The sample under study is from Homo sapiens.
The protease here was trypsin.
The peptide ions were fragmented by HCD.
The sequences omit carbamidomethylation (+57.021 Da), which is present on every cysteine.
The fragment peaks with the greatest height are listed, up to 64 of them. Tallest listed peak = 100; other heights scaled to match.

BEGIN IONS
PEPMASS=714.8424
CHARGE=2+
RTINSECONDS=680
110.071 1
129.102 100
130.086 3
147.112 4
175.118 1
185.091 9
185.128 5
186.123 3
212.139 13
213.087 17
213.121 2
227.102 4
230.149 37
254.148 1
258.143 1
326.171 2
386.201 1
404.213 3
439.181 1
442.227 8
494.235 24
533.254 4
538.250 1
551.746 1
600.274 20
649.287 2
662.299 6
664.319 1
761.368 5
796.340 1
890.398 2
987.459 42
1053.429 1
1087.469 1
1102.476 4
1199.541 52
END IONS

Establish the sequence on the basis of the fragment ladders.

The precursor appears at m/z 714.8424 with charge 2+; its neutral mass is 1427.670 Da.

Beginning at water plus a proton (19.018), read the y ions from the C-terminus:
y1 147.112: +128.094 = K
y3 404.213: +257.101 = a gap, perhaps A + W, or C(+57.02) + P, or E + Q
y4 533.254: +129.041 = E
y5 662.299: +129.045 = E
y6 761.368: +99.069 = V
y7 890.398: +129.030 = E
y8 987.459: +97.061 = P
y9 1102.476: +115.017 = D
y10 1199.541: +97.065 = P
Last y ion to whole peptide (MH+): 229.14 = a gap, perhaps K + T

Take a proton (1.007) as the start and read the b series from the N-terminus:
b2 230.149: +229.142 = a gap, perhaps K + T
b4 442.227: +212.078 = a gap, perhaps D + P

Together the steps give <gap 229.142>PDPEVEE<gap 257.101>K, with each open stretch written as its mass.

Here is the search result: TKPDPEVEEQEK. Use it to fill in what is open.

The gap of 229.142 is TK, calculated 229.143.
The gap of 257.101 is QE, calculated 257.101.
The whole peptide comes to 1427.678 Da, against 1427.670 measured.

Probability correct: 90%
Marked peaks:
m/z 129.102: y1-H2O
m/z 130.086: y1-NH3
m/z 147.112: y1
m/z 185.091: int. PD-CO
m/z 212.139: b2-H2O
m/z 213.087: int. PD
m/z 213.121: b2-NH3
m/z 227.102: int. PE
m/z 230.149: b2
m/z 258.143: y2-H2O
m/z 326.171: int. PEV
m/z 386.201: y3-H2O
m/z 404.213: y3
m/z 439.181: int. PDPE
m/z 442.227: b4
m/z 494.235: y8++
m/z 533.254: y4
m/z 538.250: int. PDPEV
m/z 551.746: y9++
m/z 600.274: y10++
m/z 662.299: y5
m/z 664.319: y11++
m/z 761.368: y6
m/z 890.398: y7
m/z 987.459: y8
m/z 1102.476: y9
m/z 1199.541: y10